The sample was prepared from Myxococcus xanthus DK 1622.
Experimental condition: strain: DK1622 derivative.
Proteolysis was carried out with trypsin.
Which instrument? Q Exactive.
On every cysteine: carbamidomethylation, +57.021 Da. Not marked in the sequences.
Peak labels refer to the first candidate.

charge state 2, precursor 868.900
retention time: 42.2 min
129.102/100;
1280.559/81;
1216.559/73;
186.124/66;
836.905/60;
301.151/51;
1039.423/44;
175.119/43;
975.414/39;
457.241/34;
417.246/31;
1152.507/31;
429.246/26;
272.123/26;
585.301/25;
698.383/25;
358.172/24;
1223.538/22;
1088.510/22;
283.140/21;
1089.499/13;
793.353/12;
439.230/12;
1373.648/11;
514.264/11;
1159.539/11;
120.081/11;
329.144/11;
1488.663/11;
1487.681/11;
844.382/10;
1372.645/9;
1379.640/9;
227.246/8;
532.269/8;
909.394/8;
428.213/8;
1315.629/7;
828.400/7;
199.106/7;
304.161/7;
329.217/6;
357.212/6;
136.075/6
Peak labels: 175.12 -> y1; 304.16 -> y2; 417.25 -> y3; 532.27 -> y4; 793.35 -> y6; 1039.42 -> y8; 1152.51 -> y9; 1223.54 -> y10; 1280.56 -> y11; 1379.64 -> y12; 186.12 -> b2; 301.15 -> b3; 358.17 -> b4; 457.24 -> b5; 514.26 -> b6; 585.30 -> b7; 698.38 -> b8; 844.38 -> y7-CH4SO; 975.41 -> y8-CH4SO; 1088.51 -> y9-CH4SO; 1159.54 -> y10-CH4SO; 1216.56 -> y11-CH4SO; 1315.63 -> y12-CH4SO; 1372.65 -> y13-CH4SO; 1487.68 -> y14-CH4SO; 283.14 -> b3-H2O; 439.23 -> b5-H2O; 429.25 -> a5; 836.91 -> parent-CH4SO++; 272.12 -> DGV internal; 329.14 -> DGVG internal; 1373.65 -> y13-CH4SO isotope
Candidate: GKDGVGAIMDNM[Oxidation]DLER
Probability: 98%
Other candidates: none
Chemical formula: C69H117N21O27S2 | Explained intensity: 82% | Cleavages seen: 12 of 15 | Protein: Elongation factor G 1 (fusA1, Q1D9P5) | Position in protein: 45-60 | Protein's organism: Myxococcus xanthus | Measured neutral mass: 1735.785 Da